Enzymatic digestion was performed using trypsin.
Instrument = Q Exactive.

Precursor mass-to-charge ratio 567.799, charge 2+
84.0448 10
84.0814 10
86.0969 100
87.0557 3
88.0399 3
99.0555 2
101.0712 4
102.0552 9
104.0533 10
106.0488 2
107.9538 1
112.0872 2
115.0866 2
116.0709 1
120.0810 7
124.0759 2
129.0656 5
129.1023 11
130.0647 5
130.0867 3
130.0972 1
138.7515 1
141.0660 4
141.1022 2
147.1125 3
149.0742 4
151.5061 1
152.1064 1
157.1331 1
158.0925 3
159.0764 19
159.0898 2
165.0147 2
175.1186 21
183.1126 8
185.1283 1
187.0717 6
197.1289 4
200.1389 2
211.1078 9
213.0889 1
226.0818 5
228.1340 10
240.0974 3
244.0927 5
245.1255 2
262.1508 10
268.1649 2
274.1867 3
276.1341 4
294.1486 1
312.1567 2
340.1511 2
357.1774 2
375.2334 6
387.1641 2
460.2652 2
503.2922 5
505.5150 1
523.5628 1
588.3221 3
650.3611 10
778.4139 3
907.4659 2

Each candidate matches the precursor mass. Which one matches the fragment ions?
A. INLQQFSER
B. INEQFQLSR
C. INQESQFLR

Answer: B
b and y ions matched in the spectrum: 3 for A, 9 for B and 4 for C.

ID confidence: firm, 99%
Annotated peaks: y1+ = 175.1186 | y2+ = 262.1508 | y3+ = 375.2334 | y4+ = 503.2922 | y5+ = 650.3611 | y6+ = 778.4139 | y7+ = 907.4659 | b2+ = 228.1340 | b3+ = 357.1774 | y1-NH3+ = 158.0925 | y2-NH3+ = 245.1255 | b2-NH3+ = 211.1078 | b3-NH3+ = 340.1511 | a2+ = 200.1389 | internal NE-H2O = 226.0818 | internal NE = 244.0927 | internal QF = 276.1341 | immonium E-H2O = 84.0448 | immonium L/I = 86.0969 | immonium N = 87.0557 | immonium Q = 101.0712 | immonium E = 102.0552 | immonium R-NH3 = 112.0872 | immonium F = 120.0810